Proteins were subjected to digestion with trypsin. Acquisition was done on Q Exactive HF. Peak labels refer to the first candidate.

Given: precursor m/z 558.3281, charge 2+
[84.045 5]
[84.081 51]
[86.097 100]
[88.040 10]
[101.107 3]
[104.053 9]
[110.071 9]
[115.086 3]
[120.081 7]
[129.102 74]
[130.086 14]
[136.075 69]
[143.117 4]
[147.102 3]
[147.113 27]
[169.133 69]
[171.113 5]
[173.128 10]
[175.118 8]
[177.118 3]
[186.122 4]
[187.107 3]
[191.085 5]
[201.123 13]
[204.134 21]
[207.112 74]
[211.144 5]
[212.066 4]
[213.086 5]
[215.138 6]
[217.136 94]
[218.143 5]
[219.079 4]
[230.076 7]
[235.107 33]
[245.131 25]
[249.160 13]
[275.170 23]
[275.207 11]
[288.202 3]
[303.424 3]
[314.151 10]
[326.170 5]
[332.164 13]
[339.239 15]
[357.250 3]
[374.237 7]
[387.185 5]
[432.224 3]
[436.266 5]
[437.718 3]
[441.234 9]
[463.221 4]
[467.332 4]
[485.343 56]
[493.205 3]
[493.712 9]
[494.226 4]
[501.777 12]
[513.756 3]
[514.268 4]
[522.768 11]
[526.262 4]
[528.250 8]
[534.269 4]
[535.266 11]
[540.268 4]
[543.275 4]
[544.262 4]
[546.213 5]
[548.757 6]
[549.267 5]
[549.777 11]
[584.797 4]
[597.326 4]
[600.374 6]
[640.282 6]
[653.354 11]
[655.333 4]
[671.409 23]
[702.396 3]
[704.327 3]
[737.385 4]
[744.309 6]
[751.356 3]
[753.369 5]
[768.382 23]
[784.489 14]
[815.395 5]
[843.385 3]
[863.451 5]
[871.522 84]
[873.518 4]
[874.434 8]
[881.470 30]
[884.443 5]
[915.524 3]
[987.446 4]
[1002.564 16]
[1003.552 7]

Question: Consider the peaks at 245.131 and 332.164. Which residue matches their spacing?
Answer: Measured gap 87.033 versus residue mass 87.032: a match to serine (S).

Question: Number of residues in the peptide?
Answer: It has 10 residues.

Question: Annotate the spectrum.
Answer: 147.113: y1, 275.207: y2, 485.343: y4, 600.374: y5, 671.409: y6, 784.489: y7, 871.522: y8, 436.266: y8^2, 1002.564: y9, 245.131: b2, 332.164: b3, 129.102: y1-18, 130.086: y1-17, 467.332: y4-18, 314.151: b3-18, 217.136: a2, 326.170: DPL internal, 339.239: PLK internal, 387.185: SLAD internal, 84.081: immonium K-17, 86.097: immonium L/I, 88.040: immonium D, 101.107: immonium K, 104.053: immonium M

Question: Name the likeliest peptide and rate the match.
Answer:
1. IMSLADPLKK, probability 99%

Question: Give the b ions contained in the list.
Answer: b2 and b3.

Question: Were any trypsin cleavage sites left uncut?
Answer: After K9; 1 in total.

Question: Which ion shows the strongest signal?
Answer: The signal at m/z 86.097 corresponds to immonium L/I, namely the immonium ion of leucine or isoleucine.

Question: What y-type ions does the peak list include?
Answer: y1, y2, y4, y5, y6, y7, y8 and y9.